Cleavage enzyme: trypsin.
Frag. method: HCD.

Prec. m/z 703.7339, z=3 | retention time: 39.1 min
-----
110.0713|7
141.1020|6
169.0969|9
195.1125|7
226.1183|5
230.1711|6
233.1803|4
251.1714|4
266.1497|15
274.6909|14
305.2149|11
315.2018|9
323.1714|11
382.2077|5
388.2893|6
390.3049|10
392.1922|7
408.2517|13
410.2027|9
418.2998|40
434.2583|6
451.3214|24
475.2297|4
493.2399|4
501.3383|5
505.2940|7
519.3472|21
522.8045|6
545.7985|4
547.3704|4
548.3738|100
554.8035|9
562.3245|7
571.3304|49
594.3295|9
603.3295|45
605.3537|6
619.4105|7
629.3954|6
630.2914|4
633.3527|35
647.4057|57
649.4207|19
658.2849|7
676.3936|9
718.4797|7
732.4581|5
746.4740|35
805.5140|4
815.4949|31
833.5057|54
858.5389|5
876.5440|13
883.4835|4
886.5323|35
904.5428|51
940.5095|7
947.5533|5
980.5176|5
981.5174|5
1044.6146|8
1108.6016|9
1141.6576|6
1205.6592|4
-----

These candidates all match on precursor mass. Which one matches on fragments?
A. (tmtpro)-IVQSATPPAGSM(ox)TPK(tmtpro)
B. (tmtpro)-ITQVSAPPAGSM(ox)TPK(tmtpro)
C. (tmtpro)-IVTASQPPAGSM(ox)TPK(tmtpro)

B

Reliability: confident
Labelled peaks: y1+ = 451.3214; y2+ = 548.3738; y2++ = 274.6909; y3+ = 649.4207; y5+ = 883.4835; y6+ = 940.5095; y8+ = 1108.6016; y8++ = 554.8035; y9+ = 1205.6592; y9++ = 603.3295; b1+ = 418.2998; b2+ = 519.3472; b3+ = 647.4057; b4+ = 746.4740; b5+ = 833.5057; b6+ = 904.5428; y4-CH4SO+ = 732.4581; y7-CH4SO+ = 947.5533; y8-CH4SO++ = 522.8045; y8-H2O++ = 545.7985; y9-CH4SO+ = 1141.6576; y9-CH4SO++ = 571.3304; y9-H2O++ = 594.3295; b2-H2O+ = 501.3383; b3-H2O+ = 629.3954; b5-H2O+ = 815.4949; b6-H2O+ = 886.5323; a1+ = 390.3049; a3+ = 619.4105; a4+ = 718.4797; a5+ = 805.5140; a6+ = 876.5440; internal AP-CO = 141.1020; internal AP = 169.0969; internal PP = 195.1125; internal PAG = 226.1183; internal APP = 266.1497; internal PPAG = 323.1714; internal PPAGS = 410.2027; tag ion = 305.2149